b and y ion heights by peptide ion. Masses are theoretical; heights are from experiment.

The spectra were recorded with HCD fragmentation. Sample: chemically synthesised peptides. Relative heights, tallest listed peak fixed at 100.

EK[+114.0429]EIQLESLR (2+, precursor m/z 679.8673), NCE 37
175.119	35	y1+
288.203	7	y2+
372.188	13	b2+
375.235	37	y3+
501.230	10	b3+
504.278	30	y4+
617.362	46	y5+
745.420	89	y6+
858.504	80	y7+
987.547	100	y8+

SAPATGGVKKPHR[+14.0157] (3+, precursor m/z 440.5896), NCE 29
159.076	17	b2+
189.135	7	y1+
212.127	4	y3++
276.174	5	y4++
340.222	3	y5++
418.267	3	y7++
423.246	36	y3+
446.777	9	y8++
497.301	50	y9++
532.820	54	y10++
551.341	9	y4+
581.346	100	y11++
679.436	8	y5+
835.526	3	y7+
892.548	4	y8+
993.595	3	y9+

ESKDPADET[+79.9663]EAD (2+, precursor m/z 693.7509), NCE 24
134.045	43	y1+
205.082	100	y2+
217.082	16	b2+
460.204	66	b4+
591.714	46	b10++
627.232	78	b11++
628.294	39	b6+
743.321	25	b7+
759.208	21	y6+
872.363	48	b8+
927.298	59	y8+
1182.420	40	b10+

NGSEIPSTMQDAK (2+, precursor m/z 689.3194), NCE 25
172.072	4	b2+
218.150	1	y2+
259.104	4	b3+
388.146	21	b4+
439.208	4	y8++
461.235	1	y4+
501.230	12	b5+
592.276	1	y5+
693.324	1	y6+
780.356	3	y7+
877.408	100	y8+
990.492	10	y9+
1119.535	7	y10+
1206.567	2	y11+